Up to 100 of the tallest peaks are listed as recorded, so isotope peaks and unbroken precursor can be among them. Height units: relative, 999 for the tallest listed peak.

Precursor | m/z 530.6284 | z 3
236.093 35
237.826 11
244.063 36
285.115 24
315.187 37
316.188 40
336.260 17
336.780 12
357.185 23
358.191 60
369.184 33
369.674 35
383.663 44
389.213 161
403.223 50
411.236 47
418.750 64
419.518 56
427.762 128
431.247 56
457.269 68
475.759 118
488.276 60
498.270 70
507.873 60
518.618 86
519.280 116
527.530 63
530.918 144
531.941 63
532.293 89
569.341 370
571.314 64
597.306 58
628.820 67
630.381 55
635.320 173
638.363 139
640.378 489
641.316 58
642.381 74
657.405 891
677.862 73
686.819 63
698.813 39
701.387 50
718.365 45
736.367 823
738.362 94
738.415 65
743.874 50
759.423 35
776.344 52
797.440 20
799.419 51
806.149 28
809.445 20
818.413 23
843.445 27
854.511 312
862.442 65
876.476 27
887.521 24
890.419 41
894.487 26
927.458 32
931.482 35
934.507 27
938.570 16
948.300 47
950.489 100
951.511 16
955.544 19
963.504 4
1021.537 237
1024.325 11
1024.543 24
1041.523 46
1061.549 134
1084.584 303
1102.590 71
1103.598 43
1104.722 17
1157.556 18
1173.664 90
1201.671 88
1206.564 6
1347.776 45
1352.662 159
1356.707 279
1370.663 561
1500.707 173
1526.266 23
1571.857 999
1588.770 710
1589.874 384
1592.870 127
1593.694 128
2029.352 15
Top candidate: RAEVLAK(+86.04)TM(+15.99)VGQGK - probable, 90%
Modified residues: hydroxyisobutyrylation on K7 and oxidation on M9 | Calculated mass: 1588.8607 Da | Precursor error: +1.7 ppm | Backbone bonds with an ion: 7 of 13 | Precursor neutral mass: 1588.863 Da | Order not shown by the fragments: R1-E3, V4-L5, G11-K14
Peak labels:
b3	357.185
y4	389.213
b7-H2O++	418.750
b7++	427.762
y8++	475.759
y5	488.276
b5	569.341
y6	635.320
b6	640.378
y7-H2O	718.365
y7	736.367
b7	854.511
y8	950.489
b8	955.544
y9	1021.537
b9-H2O	1084.584
b9	1102.590
b9 iso1	1103.598
a10	1173.664
b10	1201.671
prec	1589.874

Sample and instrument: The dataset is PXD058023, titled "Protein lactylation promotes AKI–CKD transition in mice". Species: Mus musculus. Experimental condition: material: kidney. Digestion protease: trypsin. Instrument = timsTOF Pro. Fragments with a clear isotope pattern were recalculated as singly charged ions.